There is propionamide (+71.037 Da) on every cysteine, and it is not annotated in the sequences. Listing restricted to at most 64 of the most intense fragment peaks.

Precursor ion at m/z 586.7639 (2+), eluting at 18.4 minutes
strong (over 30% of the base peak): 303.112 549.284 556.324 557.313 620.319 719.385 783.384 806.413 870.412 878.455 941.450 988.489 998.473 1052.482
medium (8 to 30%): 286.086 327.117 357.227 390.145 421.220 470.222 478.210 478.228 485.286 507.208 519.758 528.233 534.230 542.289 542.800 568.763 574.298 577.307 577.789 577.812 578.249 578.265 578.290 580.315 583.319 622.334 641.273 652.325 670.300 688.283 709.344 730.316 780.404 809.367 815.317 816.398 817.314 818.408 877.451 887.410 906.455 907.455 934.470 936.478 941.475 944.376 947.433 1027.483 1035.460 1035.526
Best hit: CGASYAQVM(ox)R 0.99
Calculated monoisotopic mass: 1171.5114 Da
Precursor mass error: +1.6 ppm
Matched intensity: 53%
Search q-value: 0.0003
Observed mass: 1171.513 Da
Residues the ladder does not order: V8-R10
Fragment ions: 421.220 -> y3 +VM(ox)R; 549.284 -> y4 +Q; 620.319 -> y5 +A; 783.384 -> y6 +Y; 870.412 -> y7 +S; 941.450 -> y8 +A; 998.473 -> y9 +G; 303.112 -> b3 +CGA; 390.145 -> b4 +S; 357.227 -> y3-CH4SO; 485.286 -> y4-CH4SO; 556.324 -> y5-CH4SO; 719.385 -> y6-CH4SO; 806.413 -> y7-CH4SO; 877.451 -> y8-CH4SO; 934.470 -> y9-CH4SO; 578.249 -> parent-NH3²⁺

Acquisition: Sampled organism(s): Homo sapiens. Recorded for this sample: material: cerebral cortex; clinical group: chronic traumatic encephalopathy; extract: sarkosyl-insoluble fraction. The protease here was trypsin. Data were collected on timsTOF Pro.